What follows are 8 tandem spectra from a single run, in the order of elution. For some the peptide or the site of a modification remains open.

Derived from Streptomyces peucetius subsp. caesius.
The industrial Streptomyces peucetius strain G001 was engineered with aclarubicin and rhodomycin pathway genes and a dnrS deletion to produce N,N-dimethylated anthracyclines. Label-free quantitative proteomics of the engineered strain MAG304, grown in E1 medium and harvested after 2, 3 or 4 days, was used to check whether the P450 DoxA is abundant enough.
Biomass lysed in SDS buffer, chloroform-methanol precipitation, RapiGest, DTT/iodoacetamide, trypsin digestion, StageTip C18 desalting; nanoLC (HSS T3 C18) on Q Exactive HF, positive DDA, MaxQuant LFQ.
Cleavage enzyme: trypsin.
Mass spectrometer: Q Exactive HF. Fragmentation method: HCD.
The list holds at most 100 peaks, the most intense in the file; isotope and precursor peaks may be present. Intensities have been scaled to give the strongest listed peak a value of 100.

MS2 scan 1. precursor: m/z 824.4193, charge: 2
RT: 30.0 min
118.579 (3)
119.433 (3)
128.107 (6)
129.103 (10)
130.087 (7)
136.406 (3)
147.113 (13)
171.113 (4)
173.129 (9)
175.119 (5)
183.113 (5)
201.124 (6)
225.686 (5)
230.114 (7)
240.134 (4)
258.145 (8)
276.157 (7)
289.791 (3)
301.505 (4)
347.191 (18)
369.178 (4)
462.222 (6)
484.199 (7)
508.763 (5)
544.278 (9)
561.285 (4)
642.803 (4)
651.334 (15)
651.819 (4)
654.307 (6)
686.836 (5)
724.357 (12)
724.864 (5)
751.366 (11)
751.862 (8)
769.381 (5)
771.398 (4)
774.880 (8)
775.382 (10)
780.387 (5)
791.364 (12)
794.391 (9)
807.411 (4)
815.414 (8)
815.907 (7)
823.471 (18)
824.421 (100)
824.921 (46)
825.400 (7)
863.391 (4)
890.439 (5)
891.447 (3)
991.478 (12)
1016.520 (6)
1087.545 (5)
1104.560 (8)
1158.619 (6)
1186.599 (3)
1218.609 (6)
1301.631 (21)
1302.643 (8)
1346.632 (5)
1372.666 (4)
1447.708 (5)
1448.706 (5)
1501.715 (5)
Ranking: no confident match
Neutral mass: 1646.824 Da

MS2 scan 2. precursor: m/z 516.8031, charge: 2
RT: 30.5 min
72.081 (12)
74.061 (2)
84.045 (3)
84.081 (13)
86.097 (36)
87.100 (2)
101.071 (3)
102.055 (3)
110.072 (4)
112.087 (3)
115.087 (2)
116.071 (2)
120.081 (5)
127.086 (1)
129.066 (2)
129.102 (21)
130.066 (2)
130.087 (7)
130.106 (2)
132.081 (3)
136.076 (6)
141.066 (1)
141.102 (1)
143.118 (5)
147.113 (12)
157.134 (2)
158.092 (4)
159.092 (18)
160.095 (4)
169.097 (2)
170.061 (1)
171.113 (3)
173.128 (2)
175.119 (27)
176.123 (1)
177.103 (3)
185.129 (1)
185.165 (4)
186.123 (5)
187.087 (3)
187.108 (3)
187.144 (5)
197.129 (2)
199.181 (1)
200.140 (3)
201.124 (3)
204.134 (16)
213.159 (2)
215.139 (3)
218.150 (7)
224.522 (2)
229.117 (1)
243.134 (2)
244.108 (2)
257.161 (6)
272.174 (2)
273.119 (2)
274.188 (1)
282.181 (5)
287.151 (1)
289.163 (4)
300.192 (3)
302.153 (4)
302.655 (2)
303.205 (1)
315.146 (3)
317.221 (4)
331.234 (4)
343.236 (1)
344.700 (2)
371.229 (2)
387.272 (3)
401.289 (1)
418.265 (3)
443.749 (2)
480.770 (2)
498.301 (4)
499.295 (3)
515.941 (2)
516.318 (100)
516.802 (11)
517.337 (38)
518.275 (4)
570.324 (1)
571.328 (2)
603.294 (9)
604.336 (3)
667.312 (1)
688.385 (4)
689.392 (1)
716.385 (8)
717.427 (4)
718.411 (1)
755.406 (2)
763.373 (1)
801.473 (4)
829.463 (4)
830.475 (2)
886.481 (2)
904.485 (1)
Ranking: unidentified
Neutral mass: 1031.592 Da

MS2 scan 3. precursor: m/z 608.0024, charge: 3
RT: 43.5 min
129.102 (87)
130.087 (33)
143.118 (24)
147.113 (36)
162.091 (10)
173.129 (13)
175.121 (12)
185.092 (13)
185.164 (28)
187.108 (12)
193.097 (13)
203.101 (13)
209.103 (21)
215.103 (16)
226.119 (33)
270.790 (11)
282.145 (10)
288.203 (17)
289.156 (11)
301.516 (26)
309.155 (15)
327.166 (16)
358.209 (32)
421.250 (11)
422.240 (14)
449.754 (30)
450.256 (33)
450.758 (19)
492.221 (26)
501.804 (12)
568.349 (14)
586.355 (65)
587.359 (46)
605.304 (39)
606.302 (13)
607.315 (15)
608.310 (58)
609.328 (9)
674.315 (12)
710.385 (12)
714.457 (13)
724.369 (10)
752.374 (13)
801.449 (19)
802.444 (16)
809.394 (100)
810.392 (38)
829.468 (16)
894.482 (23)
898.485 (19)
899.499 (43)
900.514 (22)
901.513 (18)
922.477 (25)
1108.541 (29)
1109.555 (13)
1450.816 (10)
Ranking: {"(+57.02)-YRDLFGIADKPQTIK": 0.85}
Precursor mass error: +3.8 ppm | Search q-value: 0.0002 | Neutral mass: 1820.985 Da | Stretches of unproven order: R2-D3, P11-I14
Fragment annotation:
  129.102 y1-H2O
  130.087 y1-NH3
  147.113 y1
  193.097 a1
  226.119 int(PQ)
  309.155 int(PQT-H2O)
  327.166 int(PQT)
  492.221 b3
  568.349 y5-H2O
  586.355 y5
  587.359 y5 iso1
  605.304 b4
  606.302 b4 iso1
  714.457 y6
  752.374 b5
  801.449 y14++
  809.394 b6
  810.392 b6 iso1
  829.468 y7
  894.482 a7
  900.514 y8
  901.513 y8 iso1
  922.477 b7
  1108.541 b9

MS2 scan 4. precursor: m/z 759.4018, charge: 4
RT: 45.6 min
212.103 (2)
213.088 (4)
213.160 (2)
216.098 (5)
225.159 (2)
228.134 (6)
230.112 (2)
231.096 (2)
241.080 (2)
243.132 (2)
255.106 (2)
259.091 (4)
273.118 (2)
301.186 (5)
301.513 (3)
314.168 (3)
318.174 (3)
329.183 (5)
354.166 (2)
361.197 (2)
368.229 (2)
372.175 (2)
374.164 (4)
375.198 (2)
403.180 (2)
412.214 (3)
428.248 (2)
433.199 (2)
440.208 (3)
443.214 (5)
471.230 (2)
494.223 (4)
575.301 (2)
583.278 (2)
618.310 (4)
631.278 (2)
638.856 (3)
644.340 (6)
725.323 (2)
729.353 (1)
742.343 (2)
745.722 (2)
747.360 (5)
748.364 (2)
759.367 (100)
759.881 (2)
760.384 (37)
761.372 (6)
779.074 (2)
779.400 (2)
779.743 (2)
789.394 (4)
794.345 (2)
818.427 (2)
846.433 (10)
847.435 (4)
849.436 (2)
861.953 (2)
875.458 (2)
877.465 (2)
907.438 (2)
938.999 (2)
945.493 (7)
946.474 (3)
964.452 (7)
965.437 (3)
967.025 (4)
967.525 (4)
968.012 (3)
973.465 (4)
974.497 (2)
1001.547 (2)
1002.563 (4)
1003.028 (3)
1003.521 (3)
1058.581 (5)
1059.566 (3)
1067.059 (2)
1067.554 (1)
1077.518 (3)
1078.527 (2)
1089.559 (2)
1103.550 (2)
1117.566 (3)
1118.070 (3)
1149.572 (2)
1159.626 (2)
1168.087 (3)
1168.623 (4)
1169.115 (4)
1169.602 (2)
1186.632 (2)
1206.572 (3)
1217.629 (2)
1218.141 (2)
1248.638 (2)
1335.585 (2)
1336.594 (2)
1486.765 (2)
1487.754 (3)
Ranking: {"GSQTGGIVTTEAPIHVSNVQLVVEK(+57.02)DGNK": 0.70}
Neutral mass: 3033.578 Da
Fragment annotation:
  216.098 int(TGG)
  228.134 int(GGI)
  255.106 b3-H2O
  273.118 b3
  318.174 y3
  374.164 b4
  403.180 int(TTEA)
  433.199 y4
  583.278 b7-H2O
  618.310 y5
  729.353 y6-H2O
  747.360 y6
  748.364 y6 iso1
  779.074 y21+++
  818.427 b17++
  846.433 y7
  847.435 y7 iso1
  861.953 y15++
  945.493 y8
  967.025 y17++
  967.525 y17++ iso1
  1002.563 y18++
  1058.581 y9
  1067.059 y19++
  1067.554 y19++ iso1
  1117.566 y20++
  1118.070 y20++ iso1
  1168.087 y21++
  1168.623 y10-H2O
  1169.602 y10-NH3
  1186.632 y10
  1217.629 y22++
  1486.765 y13

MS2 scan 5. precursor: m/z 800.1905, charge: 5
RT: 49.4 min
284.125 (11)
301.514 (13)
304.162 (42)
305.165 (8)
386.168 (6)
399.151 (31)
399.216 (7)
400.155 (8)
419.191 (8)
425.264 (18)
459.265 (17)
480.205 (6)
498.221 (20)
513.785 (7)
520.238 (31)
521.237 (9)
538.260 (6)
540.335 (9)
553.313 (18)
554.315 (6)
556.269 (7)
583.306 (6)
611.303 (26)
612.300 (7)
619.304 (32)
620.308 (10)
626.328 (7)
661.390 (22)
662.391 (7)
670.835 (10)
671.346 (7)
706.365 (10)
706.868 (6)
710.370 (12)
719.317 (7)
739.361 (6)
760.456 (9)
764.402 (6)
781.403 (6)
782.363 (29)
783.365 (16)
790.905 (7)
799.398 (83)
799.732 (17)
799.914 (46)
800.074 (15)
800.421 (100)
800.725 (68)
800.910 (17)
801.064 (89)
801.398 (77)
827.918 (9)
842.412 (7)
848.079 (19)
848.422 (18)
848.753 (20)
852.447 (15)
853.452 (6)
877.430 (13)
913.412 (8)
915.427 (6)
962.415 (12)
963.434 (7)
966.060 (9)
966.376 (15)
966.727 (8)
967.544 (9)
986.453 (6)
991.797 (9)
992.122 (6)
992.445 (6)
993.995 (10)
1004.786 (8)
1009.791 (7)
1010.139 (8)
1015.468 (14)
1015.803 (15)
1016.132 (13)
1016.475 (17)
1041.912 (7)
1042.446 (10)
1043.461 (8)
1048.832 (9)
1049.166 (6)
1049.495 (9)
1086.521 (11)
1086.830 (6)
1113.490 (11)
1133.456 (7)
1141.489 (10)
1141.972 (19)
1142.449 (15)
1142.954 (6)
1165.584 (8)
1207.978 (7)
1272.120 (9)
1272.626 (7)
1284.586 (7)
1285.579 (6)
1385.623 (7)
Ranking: {"AAVPDADVLVADDNSPDGTGKFADEIAAQDEHVHVLHR with an M+2 precursor": 0.60, "AAVPDADVLVADDN(+0.98)SPDGTGKFADEIAAQDEHVHVLHR with an M+1 precursor": 0.25}
Neutral mass: 3995.916 Da (M+2 peak)
Fragment annotation for the first candidate:
  284.125 int(PDA)
  386.168 int(AAQD)
  399.151 int(PDAD)
  400.155 int(PDAD) iso1
  425.264 y3
  498.221 int(PDADV)
  513.785 y8++
  556.269 int(PDGTGK)
  611.303 int(PDADVL)
  612.300 int(PDADVL) iso1
  626.328 y10-H2O++
  661.390 y5
  662.391 y5 iso1
  670.835 y11++
  706.365 y12++
  706.868 y12++ iso1
  739.361 b8
  760.456 y6
  848.079 y23+++
  852.447 b9
  853.452 b9 iso1
  991.797 y27+++
  993.995 y17++
  1015.468 y28+++
  1015.803 y28+++ iso1
  1016.132 y28+++ iso2
  1016.475 y28+++ iso3
  1165.584 y21++

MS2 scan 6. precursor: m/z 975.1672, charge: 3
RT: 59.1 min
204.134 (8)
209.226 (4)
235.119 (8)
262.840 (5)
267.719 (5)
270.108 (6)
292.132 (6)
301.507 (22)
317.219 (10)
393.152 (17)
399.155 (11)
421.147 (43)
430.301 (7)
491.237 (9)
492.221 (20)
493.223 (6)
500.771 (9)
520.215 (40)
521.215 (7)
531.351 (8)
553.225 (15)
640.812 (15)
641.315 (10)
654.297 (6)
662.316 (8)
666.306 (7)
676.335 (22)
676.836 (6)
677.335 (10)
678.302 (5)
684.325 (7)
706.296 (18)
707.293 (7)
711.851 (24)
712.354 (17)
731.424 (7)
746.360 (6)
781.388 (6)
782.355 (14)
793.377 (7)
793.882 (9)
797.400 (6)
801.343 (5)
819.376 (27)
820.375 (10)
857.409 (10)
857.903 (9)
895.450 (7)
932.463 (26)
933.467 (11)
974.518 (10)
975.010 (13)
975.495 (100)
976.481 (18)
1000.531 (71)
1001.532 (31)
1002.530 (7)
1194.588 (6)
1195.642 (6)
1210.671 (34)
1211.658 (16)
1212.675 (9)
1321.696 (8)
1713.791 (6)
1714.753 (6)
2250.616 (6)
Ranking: {"EN(-17.03)GHVWLLPHNAAYQPIPGDEATILGK": 0.70}
Neutral mass: 2922.480 Da
Fragment annotation:
  204.134 y2
  235.119 int(PH)
  270.108 int(PGD)
  317.219 y3
  393.152 a4
  421.147 b4
  430.301 y4
  491.237 int(PHNAA)
  492.221 a5
  493.223 a5 iso1
  500.771 y10++
  520.215 b5
  521.215 b5 iso1
  531.351 y5
  640.812 b11++
  641.315 b11++ iso1
  654.297 int(PHNAAY)
  676.335 b12++
  676.836 b12++ iso1
  677.335 b12++ iso2
  678.302 a6
  706.296 b6
  707.293 b6 iso1
  711.851 b13++
  712.354 b13++ iso1
  731.424 y7
  793.377 b14++
  793.882 b14++ iso1
  819.376 b7
  820.375 b7 iso1
  857.409 b15++
  857.903 b15++ iso1
  932.463 b8
  933.467 b8 iso1
  1000.531 y10
  1001.532 y10 iso1
  1002.530 y10 iso2
  1210.671 y12
  1321.696 y13-NH3
  1713.791 b15

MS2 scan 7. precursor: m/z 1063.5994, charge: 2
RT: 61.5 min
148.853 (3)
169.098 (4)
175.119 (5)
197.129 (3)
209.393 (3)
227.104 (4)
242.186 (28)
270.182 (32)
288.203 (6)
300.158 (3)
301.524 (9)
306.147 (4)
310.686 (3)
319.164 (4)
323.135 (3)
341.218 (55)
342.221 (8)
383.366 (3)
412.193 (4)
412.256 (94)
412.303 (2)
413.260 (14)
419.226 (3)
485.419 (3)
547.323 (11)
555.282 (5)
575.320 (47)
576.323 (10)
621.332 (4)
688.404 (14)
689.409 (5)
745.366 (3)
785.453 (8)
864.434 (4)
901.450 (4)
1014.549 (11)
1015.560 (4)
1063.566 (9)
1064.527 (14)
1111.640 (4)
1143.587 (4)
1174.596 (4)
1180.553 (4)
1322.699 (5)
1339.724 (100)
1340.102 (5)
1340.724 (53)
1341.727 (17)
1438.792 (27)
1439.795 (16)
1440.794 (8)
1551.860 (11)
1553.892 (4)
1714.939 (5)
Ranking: {"(+57.02)-VLAAYIVPVEGTAPTVAELR": 0.75}
Neutral mass: 2125.184 Da
Fragment annotation:
  169.098 int(AP)
  175.119 y1
  197.129 int(VP)
  242.186 a2
  270.182 b2
  288.203 y2
  300.158 int(VAE)
  306.147 int(AAY)
  341.218 b3
  342.221 b3 iso1
  412.256 b4
  413.260 b4 iso1
  547.323 a5
  575.320 b5
  576.323 b5 iso1
  688.404 b6
  689.409 b6 iso1
  785.453 y7
  1014.549 y10
  1015.560 y10 iso1
  1322.699 y13-NH3
  1339.724 y13
  1340.724 y13 iso1
  1341.727 y13 iso2
  1438.792 b14
  1439.795 b14 iso1
  1440.794 b14 iso2
  1714.939 y16

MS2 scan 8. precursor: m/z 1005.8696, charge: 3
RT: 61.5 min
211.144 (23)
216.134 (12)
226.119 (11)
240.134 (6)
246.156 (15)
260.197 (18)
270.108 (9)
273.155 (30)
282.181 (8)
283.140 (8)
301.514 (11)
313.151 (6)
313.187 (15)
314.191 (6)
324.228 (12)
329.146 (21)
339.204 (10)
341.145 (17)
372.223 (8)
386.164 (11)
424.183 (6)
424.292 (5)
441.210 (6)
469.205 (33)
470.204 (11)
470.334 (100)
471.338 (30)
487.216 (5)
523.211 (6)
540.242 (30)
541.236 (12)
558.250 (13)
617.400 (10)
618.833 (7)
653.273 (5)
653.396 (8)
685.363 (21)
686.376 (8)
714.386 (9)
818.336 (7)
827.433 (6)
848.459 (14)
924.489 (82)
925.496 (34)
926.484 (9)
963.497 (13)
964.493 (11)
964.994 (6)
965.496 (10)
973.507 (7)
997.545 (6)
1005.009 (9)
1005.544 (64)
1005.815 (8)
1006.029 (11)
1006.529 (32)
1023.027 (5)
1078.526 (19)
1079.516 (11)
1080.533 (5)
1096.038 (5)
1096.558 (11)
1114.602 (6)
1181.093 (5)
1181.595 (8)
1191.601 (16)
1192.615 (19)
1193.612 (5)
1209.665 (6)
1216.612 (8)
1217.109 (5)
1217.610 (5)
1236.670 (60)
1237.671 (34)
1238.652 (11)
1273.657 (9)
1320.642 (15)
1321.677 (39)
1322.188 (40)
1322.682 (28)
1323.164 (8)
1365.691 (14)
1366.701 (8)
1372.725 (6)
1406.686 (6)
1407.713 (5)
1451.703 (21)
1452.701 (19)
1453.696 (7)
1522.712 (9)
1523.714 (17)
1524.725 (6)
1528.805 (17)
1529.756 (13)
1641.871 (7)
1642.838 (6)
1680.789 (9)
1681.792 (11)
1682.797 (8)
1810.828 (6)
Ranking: {"VSGKPLAGLFDTWLYEPSKPAAPAAAEAR with an M+2 precursor": 0.90}
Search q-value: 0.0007 | Neutral mass: 3014.587 Da (M+2 peak) | Stretches of unproven order: V1-K4, P5-L6, G8-L9, F10-W13, L14-Y15, P17-K19, P23-E27, A28-R29
Fragment annotation:
  216.134 a3
  226.119 b3-H2O
  240.134 int(PAA)
  246.156 y2
  273.155 int(SGK)
  282.181 int(PLA)
  313.187 int(PSK)
  314.191 int(PSK) iso1
  339.204 int(PLAG)
  372.223 b4
  618.833 y13++
  653.396 b7
  685.363 y7
  827.433 y9
  924.489 y10
  925.496 y10 iso1
  1096.038 y20++
  1181.093 y22++
  1181.595 y22++ iso1
  1216.612 y23++
  1217.109 y23++ iso1
  1217.610 y23++ iso2
  1236.670 y13
  1237.671 y13 iso1
  1321.677 y25++
  1322.188 y25++ iso1
  1322.682 y25++ iso2
  1365.691 y14
  1366.701 y14 iso1
  1372.725 b13
  1641.871 y16